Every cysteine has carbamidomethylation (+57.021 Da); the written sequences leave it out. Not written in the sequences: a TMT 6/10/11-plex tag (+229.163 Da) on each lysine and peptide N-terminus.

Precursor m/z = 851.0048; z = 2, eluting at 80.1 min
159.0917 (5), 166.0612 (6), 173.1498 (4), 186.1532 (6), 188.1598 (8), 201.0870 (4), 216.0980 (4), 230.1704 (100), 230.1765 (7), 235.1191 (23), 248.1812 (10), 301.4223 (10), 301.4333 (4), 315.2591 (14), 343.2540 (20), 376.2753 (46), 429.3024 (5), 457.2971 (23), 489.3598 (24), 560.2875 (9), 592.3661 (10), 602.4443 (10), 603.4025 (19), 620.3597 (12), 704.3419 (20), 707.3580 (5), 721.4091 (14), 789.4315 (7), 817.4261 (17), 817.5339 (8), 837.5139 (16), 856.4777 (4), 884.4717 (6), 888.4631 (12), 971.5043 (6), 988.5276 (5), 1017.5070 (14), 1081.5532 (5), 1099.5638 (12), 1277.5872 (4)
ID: LNYTYSQLLK
Conf.: very strong, 99%
Alternative assignments: nothing close
Modified residues: only the fixed ones | Elemental formula: C74[13C]8H131N15[15N]2O21 | Precursor mass error: +2.1 ppm | Explained intensity: 59% | Cleavages seen: 9 of 9 | Neutral mass: 1699.995 Da | Order not fixed by the main ion series: none
Interpreted peaks: {"230.1704": "whole tag", "315.2591": "a1", "343.2540": "b1", "376.2753": "y1", "429.3024": "a2", "457.2971": "b2", "489.3598": "y2", "592.3661": "a3", "602.4443": "y3", "620.3597": "b3", "721.4091": "b4", "817.5339": "y5", "856.4777": "a5", "884.4717": "b5", "971.5043": "b6", "1081.5532": "b7-H2O", "1099.5638": "b7"}
Probable co-eluting peptide: SQDSGIAEMEELPVPHNIK/3 at m/z 851.45, with b3 560.2875, y3 603.4025, b5 704.3419, b6 817.4261, y5 837.5139, b7 888.4631, b8 1017.5070, b10 1277.5872

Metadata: The sample was prepared from Mus musculus. Conditions of this sample: run type: fraction series; material: hippocampus; time: 12 months of age; extract: RIPA-insoluble fraction (8 M urea, 2% SDS); tmt mix: wild type and N40K transgenic; fraction: 33. The digest was prepared with trypsin. Tandem mass spectra were obtained on Q Exactive HF by means of HCD fragmentation.